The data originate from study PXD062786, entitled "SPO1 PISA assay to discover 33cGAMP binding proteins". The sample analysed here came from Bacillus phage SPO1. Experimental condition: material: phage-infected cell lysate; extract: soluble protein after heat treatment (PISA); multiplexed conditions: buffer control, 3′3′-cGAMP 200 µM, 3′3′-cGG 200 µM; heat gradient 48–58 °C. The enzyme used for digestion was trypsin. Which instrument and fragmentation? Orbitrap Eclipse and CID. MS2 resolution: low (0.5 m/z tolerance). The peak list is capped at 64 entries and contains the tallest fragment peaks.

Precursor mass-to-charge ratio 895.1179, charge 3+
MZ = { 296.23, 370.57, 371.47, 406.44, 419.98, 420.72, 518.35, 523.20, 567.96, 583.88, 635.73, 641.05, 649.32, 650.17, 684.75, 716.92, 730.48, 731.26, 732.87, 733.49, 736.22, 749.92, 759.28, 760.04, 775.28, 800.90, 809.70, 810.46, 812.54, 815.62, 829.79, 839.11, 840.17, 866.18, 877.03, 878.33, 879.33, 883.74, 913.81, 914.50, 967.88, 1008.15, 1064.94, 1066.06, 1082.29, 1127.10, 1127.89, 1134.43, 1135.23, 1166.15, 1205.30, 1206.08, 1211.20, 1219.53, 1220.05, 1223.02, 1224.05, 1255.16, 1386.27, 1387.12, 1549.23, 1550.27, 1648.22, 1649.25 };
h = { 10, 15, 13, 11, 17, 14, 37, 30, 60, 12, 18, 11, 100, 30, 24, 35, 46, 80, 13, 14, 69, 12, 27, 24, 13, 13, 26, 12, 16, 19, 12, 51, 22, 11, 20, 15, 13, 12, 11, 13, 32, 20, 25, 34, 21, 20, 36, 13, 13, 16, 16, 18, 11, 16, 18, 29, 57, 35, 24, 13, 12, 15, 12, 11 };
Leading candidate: (tmtpro)-IHANVPVVYYGTGEENDFQAR (0.99)
Formula: C114[13C]7H180N30[15N]2O37
Monoisotopic mass: 2682.3363 Da
Precursor error: -1.6 ppm
Matched intensity: 31%
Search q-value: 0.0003
Precursor neutral mass: 2682.332 Da
Residues the ladder does not order: I1-H2, A3-V7, T12-E15, N16-D17, F18-Q19
Annotation: 518.35 is b7^2, 567.96 is b8^2, 583.88 is y10^2, 649.32 is b9^2, 731.26 is b10^2, 759.28 is b11^2, 775.28 is y13^2, 800.90 is b12-18^2, 967.88 is b15^2, 1064.94 is y19^2, 1082.29 is b17^2, 1220.05 is b19^2, 1255.16 is b20^2